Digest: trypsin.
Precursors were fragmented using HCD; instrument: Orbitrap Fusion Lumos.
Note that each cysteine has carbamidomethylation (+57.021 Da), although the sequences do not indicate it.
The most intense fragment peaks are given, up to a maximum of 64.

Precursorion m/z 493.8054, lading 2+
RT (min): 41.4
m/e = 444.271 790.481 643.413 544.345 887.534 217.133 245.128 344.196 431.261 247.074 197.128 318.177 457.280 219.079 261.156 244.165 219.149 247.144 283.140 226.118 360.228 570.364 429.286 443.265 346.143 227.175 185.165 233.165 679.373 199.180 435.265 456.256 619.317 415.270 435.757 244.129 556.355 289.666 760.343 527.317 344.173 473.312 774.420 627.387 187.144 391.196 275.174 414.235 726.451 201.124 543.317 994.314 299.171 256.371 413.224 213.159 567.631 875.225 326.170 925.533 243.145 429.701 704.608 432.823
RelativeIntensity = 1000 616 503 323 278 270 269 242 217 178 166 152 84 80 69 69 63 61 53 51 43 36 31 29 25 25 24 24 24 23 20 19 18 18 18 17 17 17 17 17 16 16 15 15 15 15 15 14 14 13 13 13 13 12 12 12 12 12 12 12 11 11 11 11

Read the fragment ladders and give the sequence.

Given a precursor m/z of 493.8054 and a charge of 2+, the neutral mass equals 985.596 Da.

y ions: C-terminus first, starting mass water plus a proton (19.018):
y2 261.156: +242.138 = maybe E + L/I, or K + N; order not shown
y3 318.177: +57.021 = G
y4 431.261: +113.084 = L/I
y5 544.345: +113.084 = L/I
y6 643.413: +99.068 = V
y7 790.481: +147.068 = F
y8 887.534: +97.053 = P
What remains between the final y ion and the whole peptide (MH+)? 99.07 = V

The b ions, taken from the N-terminus, build up from a proton (1.007):
b2 197.128: +196.121 = maybe P + V; order not shown
b3 344.196: +147.068 = F
b4 443.265: +99.069 = V
b(n) 726.451: +283.186 = a gap, not read here
MH+ less water exceeds the last b ion by 242.14, corresponding to maybe E + L/I, or K + N; order not shown

Putting the steps together: VPFVLLG<242.138>. This is not a full sequence. Leu and Ile weigh the same, so both are written L.

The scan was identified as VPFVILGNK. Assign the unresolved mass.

242.138 Da is NK, whose residues add up to 242.138.
Whole peptide: calculated 985.596 Da, measured 985.596.

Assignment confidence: 0.99
Peaks accounted for: 261.156 [y2], 318.177 [y3], 431.261 [y4], 544.345 [y5], 643.413 [y6], 790.481 [y7], 887.534 [y8], 444.271 [y8++], 197.128 [b2], 344.196 [b3], 443.265 [b4], 726.451 [b7], 243.145 [y2-H2O], 244.129 [y2-NH3], 414.235 [y4-NH3], 527.317 [y5-NH3], 435.757 [y8-NH3++], 415.270 [a4], 185.165 [internal VI-CO], 199.180 [internal IL-CO], 213.159 [internal VI], 217.133 [internal PF-CO], 219.149 [internal FV-CO], 227.175 [internal IL], 245.128 [internal PF], 247.144 [internal FV], 360.228 [internal FVI], 457.280 [internal PFVI], 473.312 [internal FVIL], 570.364 [internal PFVIL], 627.387 [internal PFVILG]